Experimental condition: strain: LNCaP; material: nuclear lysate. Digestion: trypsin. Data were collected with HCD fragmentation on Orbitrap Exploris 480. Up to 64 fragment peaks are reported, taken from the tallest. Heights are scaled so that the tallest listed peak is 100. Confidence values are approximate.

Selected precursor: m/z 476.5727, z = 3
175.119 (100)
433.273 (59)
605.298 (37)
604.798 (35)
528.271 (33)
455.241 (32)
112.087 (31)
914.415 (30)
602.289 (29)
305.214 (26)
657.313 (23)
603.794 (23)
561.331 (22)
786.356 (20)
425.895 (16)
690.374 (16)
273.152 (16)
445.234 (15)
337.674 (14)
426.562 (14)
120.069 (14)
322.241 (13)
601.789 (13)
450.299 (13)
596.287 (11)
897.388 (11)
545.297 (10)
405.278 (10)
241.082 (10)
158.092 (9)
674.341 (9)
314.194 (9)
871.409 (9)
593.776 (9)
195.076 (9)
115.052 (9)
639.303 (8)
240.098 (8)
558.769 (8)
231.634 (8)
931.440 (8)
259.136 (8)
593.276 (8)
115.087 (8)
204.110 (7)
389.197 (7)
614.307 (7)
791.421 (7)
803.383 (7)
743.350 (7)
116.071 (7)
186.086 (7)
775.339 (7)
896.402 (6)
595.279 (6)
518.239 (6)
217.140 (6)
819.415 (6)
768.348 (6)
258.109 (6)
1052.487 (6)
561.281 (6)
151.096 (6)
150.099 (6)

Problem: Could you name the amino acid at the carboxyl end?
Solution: Residue: arginine (R).

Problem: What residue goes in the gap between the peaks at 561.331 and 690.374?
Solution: Spacing 129.043 -> glutamate (E), residue mass 129.043.

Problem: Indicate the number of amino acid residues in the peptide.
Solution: The peptide is 8 residues long.

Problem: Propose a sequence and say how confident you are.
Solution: [+304.2071]-QQEEM[+15.9949]MRR
Assignment confidence: 95%

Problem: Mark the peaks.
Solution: 112.087 R-NH3 immonium; 158.092 y(1)-NH3+; 175.119 y(1)+; 231.634 y(3)++; 305.214 cleaved tag; 314.194 y(2)-NH3+; 405.278 a(1)+; 433.273 b(1)+; 445.234 y(3)-NH3+; 455.241 p-CH4SO+++; 545.297 y(4)-CH4SO+; 561.331 b(2)+; 674.341 y(5)-CH4SO+; 690.374 b(3)+; 791.421 a(4)+; 803.383 y(6)-CH4SO+; 819.415 b(4)+; 931.440 y(7)-CH4SO+

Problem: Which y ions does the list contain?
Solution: y1 and y3.

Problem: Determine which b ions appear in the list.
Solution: b1, b2, b3 and b4.